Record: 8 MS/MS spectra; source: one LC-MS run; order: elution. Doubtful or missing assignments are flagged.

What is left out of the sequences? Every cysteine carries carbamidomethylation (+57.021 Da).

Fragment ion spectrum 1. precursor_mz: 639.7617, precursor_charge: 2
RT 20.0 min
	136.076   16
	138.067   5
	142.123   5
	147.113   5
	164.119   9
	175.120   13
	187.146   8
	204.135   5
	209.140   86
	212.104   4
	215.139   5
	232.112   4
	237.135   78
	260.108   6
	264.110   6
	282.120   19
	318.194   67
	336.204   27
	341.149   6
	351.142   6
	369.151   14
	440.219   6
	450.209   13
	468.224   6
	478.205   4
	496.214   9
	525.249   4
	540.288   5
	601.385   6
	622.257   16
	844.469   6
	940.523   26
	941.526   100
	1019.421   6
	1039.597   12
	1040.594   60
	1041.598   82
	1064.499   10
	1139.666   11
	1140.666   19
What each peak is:
ion	m/z
y1 +K	147.113
y2 +G	204.135
y4 +MN(deam)	450.209
y8	1019.421
b2 +VC	260.108
a2	232.112
Y immonium	136.076
Peptide call: VCYNYEMN(deam)GK
Confidence: 45%
Alternative assignments: another sequence or form 55%

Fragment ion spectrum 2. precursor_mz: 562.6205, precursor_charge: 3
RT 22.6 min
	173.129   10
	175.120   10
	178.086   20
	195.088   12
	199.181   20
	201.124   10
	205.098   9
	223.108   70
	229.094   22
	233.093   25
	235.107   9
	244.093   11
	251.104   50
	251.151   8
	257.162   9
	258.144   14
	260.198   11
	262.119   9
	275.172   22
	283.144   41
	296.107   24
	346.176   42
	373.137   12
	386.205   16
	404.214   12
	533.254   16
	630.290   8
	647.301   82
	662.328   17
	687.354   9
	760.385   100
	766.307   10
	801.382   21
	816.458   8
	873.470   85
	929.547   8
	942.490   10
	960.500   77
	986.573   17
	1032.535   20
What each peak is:
ion	m/z
y2 +IK	260.198
y9	1032.535
y12++ +NNI	687.354
a2	283.144
Peptide call: YFNNISDNKDNVIK isolated at M+2
Confidence: 60%
Alternative assignments: another sequence or form 40%

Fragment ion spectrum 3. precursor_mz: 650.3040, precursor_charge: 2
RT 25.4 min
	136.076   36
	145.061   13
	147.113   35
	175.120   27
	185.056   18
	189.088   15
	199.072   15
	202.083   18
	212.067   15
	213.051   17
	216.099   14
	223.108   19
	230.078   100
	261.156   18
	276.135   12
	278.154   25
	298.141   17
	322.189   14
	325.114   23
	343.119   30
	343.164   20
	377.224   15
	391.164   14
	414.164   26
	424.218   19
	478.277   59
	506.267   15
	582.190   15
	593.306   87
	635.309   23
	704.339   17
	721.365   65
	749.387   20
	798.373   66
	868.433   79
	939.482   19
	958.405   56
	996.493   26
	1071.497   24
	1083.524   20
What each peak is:
ion	m/z
y1 +R	175.120
y2 +F	322.189
y4 +GV	478.277
y5 +N(deam)	593.306
y6 +Q	721.365
y7 +F	868.433
y9 +GA	996.493
y10 +S	1083.524
y6-NH3	704.339
b2-H2O	199.072
b5-H2O	414.164
a2	189.088
internal SG	145.061
internal SGA	216.099
internal FQ	276.135
internal FQN(deam)	391.164
Peptide call: ESSGAFQN(deam)GVFR
Confidence: 99%
Modifications: deamidation on N8
Intensity explained: 43%
Backbone bonds with an ion: 8 of 11

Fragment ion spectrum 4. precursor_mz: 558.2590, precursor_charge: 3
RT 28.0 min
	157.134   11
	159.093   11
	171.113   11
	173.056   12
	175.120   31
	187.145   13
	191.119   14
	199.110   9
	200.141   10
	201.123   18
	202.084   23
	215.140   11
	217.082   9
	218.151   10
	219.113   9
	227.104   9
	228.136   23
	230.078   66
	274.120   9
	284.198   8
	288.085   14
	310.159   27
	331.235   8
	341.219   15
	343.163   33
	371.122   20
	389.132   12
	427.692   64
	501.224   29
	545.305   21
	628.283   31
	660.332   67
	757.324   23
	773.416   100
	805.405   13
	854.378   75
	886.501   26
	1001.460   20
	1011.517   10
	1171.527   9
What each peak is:
ion	m/z
y1 +R	175.120
y6	628.283
y7 +E	757.324
y8 +P	854.378
y8++	427.692
y9 +F	1001.460
y9++	501.224
b2 +N(deam)G	173.056
b3 +D	288.085
b4 +T	389.132
b4-H2O	371.122
internal GGS	202.084
internal IGI	284.198
Peptide call: N(deam)GDTIGIFPEGGSHDR
Confidence: 98%
Modifications: deamidation on N1
Intensity explained: 39%
Backbone bonds with an ion: 8 of 15

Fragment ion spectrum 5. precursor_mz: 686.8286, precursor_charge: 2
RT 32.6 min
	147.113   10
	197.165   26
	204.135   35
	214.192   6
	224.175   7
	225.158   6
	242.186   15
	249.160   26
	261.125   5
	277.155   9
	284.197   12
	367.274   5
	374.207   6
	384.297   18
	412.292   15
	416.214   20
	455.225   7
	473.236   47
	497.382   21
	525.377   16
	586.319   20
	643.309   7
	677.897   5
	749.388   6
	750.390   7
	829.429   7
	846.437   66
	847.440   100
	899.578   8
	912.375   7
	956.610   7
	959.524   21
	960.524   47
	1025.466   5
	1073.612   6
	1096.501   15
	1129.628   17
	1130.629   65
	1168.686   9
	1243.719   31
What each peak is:
ion	m/z
y1 +K	147.113
y7	912.375
y8 +L	1025.466
y9 +A	1096.501
b2 +YI	277.155
y2-NH3	261.125
a2	249.160
Peptide call: YIALNFDEEMK
Confidence: 75%
Alternative assignments: another sequence or form 25%

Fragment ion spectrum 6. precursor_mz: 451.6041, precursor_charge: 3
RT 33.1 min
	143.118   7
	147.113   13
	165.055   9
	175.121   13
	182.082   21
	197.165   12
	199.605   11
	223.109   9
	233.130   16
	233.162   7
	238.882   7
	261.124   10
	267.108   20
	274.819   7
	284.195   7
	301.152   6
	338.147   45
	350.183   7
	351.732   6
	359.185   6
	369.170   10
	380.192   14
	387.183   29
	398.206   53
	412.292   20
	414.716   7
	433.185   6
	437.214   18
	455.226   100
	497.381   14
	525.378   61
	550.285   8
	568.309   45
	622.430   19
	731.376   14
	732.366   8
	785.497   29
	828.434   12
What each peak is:
ion	m/z
y1 +K	147.113
y3 +D(-h2o)G	301.152
y4 +P	398.206
y4++	199.605
y5 +G	455.226
y6 +L	568.309
y7 +Y	731.376
y8 +P	828.434
y8++	414.716
b4	412.292
b5 +L	525.378
b6 +P	622.430
b7 +Y	785.497
y4-H2O	380.192
y5-H2O	437.214
a5	497.381
internal PY-CO	233.130
internal PY	261.124
Peptide call: KLGILPYLGPD(-h2o)GK
Confidence: 85%
Alternative assignments: another sequence or form 15%
Modifications: dehydration on D11
Intensity explained: 65%
Backbone bonds with an ion: 8 of 12

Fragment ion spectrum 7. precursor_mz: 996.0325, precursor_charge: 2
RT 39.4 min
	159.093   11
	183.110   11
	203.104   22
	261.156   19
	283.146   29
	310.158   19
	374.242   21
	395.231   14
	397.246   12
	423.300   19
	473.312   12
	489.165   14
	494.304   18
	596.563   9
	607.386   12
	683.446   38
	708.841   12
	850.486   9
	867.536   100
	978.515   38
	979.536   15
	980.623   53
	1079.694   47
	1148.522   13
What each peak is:
ion	m/z
y2 +NK	261.156
y3 +I	374.242
y4 +V	473.312
y6 +PL	683.446
y8 +PS	867.536
y9 +L	980.623
y10 +V	1079.694
a2	283.146
internal LPSP	395.231
internal VLPS	397.246
internal IVLP	423.300
internal PSPLV	494.304
internal PSPLVI	607.386
Peptide call: YFN(deam)GSNDIVLPSPLVINK
Confidence: 75%
Alternative assignments: YFNGSN(deam)DIVLPSPLVINK 15%

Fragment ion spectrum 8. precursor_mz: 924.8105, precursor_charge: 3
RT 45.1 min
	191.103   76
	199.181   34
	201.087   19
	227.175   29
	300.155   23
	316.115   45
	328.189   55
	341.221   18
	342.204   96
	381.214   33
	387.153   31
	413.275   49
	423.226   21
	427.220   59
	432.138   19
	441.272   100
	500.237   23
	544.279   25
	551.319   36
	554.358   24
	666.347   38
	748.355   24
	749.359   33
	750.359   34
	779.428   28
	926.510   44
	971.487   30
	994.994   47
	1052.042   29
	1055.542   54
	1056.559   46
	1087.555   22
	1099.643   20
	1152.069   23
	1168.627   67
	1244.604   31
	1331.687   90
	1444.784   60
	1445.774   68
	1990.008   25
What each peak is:
ion	m/z
y3 +FEK	423.226
y4 +K	551.319
y5 +D	666.347
y6 +L	779.428
y7 +F	926.510
y8 +E	1055.542
y9 +L	1168.627
y10 +Y	1331.687
y11 +L	1444.784
y16++	994.994
y21++	1244.604
b4	341.221
y6-H2O++	381.214
internal IGE	300.155
internal GEE	316.115
internal DIL	342.204
internal GEEA	387.153
internal SNDD	432.138
Peptide call: AVIGEEALSNDDILYLEFLDKFEK isolated at M+1
Confidence: 98%
Modifications: none
Intensity explained: 48%
Backbone bonds with an ion: 12 of 23

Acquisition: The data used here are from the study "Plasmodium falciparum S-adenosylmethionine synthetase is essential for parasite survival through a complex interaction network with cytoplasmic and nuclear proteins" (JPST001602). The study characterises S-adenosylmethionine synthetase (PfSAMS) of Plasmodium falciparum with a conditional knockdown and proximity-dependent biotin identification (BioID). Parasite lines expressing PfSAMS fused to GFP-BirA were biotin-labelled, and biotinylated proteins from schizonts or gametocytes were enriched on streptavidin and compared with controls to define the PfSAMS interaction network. Cleaved with trypsin. Fragmentation = HCD.